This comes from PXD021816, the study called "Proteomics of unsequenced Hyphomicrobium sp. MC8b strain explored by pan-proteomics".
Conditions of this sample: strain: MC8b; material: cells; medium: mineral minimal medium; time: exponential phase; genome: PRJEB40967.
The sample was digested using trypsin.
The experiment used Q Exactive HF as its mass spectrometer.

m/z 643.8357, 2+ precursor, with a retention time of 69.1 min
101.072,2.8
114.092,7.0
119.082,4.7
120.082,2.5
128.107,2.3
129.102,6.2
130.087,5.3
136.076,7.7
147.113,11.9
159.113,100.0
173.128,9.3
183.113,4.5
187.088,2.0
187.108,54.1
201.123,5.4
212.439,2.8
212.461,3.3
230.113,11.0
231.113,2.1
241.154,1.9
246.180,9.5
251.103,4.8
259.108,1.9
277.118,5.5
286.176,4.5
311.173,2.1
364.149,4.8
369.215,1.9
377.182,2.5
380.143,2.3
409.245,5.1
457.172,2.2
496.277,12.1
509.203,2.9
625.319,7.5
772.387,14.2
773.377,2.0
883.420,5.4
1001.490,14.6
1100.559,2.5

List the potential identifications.
SVVTQFESYVK (secure)

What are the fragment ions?
159.11 a2 | 187.11 b2 | 1001.49 y8 | 772.39 y6 | 496.28 y4 | 147.11 y1 | 230.11 int. TQ | 246.18 y2 | 173.13 int. VT-CO | 136.08 immonium Y | 625.32 y5 | 129.10 y1-H2O | 277.12 int. FE | 201.12 int. VT | 883.42 y7-NH3 | 130.09 y1-NH3 | 409.25 y3 | 364.15 int. FES | 251.10 int. SY | 286.18 b3 | 183.11 int. VT-H2O | 101.07 immonium Q | 1100.56 y9 | 377.18 int. TQF | 120.08 immonium F | 380.14 int. ESY | 773.38 b7-H2O | 259.11 int. FE-H2O | 369.22 b4-H2O

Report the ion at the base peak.
m/z 159.113: a2, the first 2 residues (SV), charge 1+, minus CO.

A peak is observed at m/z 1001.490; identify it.
The peak at m/z 1001.490 belongs to y8, i.e. the last 8 residues (TQFESYVK), charge 1+.